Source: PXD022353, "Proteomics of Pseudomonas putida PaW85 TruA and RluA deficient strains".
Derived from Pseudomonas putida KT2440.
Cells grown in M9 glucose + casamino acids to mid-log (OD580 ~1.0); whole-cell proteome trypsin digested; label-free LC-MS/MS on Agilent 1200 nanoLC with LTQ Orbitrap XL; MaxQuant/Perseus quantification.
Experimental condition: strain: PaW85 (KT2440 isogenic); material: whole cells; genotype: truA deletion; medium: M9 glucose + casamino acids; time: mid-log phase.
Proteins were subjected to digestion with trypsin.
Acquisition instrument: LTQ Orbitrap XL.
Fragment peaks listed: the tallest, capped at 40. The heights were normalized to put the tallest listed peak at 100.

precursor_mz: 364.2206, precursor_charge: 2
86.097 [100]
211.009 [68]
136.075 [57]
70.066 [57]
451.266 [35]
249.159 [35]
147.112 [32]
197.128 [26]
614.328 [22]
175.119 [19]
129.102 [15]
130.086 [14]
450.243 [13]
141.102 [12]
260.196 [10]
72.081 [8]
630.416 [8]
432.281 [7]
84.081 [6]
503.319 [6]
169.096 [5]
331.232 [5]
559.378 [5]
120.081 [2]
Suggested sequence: [-17.0265]-QLATAIK (99%)
Share of listed intensity explained: 39%
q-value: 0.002
Precursor neutral mass: 726.427 Da
Identified fragments: immonium K-17 84.081, immonium L/I 86.097, y1-18 129.102, y1-17 130.086, y1 147.112, a2 197.128, y2 260.196, y3 331.232, y4 432.281, y5 503.319